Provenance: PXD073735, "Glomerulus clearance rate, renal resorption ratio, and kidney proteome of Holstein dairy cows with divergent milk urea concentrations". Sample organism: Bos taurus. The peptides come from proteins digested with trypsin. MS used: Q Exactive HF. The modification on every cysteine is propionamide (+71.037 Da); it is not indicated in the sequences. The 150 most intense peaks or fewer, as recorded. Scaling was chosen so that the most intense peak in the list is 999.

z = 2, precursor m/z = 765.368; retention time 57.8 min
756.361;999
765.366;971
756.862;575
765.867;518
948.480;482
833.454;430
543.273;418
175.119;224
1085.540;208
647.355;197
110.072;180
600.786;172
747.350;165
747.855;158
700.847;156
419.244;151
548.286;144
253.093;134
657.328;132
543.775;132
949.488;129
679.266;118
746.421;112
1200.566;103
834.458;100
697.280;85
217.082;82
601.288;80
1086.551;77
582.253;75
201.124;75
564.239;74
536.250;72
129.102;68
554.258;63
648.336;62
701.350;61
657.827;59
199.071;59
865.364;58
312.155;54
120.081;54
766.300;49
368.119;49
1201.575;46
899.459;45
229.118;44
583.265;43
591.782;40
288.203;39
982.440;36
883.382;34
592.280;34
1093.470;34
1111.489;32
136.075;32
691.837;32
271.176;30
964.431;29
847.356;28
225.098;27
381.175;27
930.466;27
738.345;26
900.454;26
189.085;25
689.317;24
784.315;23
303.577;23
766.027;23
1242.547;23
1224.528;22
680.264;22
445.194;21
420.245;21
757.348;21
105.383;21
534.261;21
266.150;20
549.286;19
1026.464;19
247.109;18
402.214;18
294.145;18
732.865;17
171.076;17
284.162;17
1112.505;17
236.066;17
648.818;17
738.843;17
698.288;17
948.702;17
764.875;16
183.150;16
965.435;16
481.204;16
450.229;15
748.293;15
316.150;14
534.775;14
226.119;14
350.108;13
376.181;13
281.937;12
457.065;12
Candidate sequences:
1) ESLDHDSVVEMIR - 0.99
Modified residues: none | Molecular formula: C63H104N18O24S | Bond coverage: 12 of 12 | Protein match: Na(+)/H(+) exchange regulatory cofactor NHE-RF3 (PDZK1, Q3T0X8) | Organism: Bos taurus | Observed mass: 1528.721 Da | Termini: one end was not made by the enzyme | Residues the ladder does not order: none
Explained peaks: 110.07 is H immonium, 175.12 is y1, 189.09 is a2, 199.07 is b2-H2O, 201.12 is internal-SL, 217.08 is b2, 225.10 is internal-DH-CO, 229.12 is internal-LD, 253.09 is internal-DH, 271.18 is y2-NH3, 288.20 is y2, 312.16 is b3-H2O, 316.15 is internal-SLD, 368.12 is internal-DHD, 402.21 is y3-NH3, 419.24 is y3, 420.25 is y3 iso1, 445.19 is b4, 481.20 is internal-LDHD, 543.27 is y9 2+, 543.78 is y9 2+ iso1, 548.29 is y4, 549.29 is y4 iso1, 554.26 is a5, 564.24 is b5-H2O, 582.25 is b5, 591.78 is y10-H2O 2+, 592.28 is y10-H2O 2+ iso1, 600.79 is y10 2+, 601.29 is y10 2+ iso1, 647.36 is y5, 648.82 is y11-NH3 2+, 657.33 is y11 2+, 657.83 is y11 2+ iso1, 679.27 is b6-H2O, 680.26 is b6-H2O iso1, 691.84 is y12-H2O 2+, 697.28 is b6, 698.29 is b6 iso1, 700.85 is y12 2+, 701.35 is y12 2+ iso1, 746.42 is y6, 756.36 is parent-H2O 2+, 756.86 is parent-H2O 2+ iso1, 765.37 is parent 2+, 765.87 is parent 2+ iso1, 784.32 is b7, 833.45 is y7, 834.46 is y7 iso1, 865.36 is b8-H2O, 883.38 is b8, 930.47 is y8-H2O, 948.48 is y8, 949.49 is y8 iso1, 964.43 is b9-H2O, 965.44 is b9-H2O iso1, 982.44 is b9, 1085.54 is y9, 1086.55 is y9 iso1, 1093.47 is b10-H2O, 1111.49 is b10, 1200.57 is y10, 1201.58 is y10 iso1, 1224.53 is b11-H2O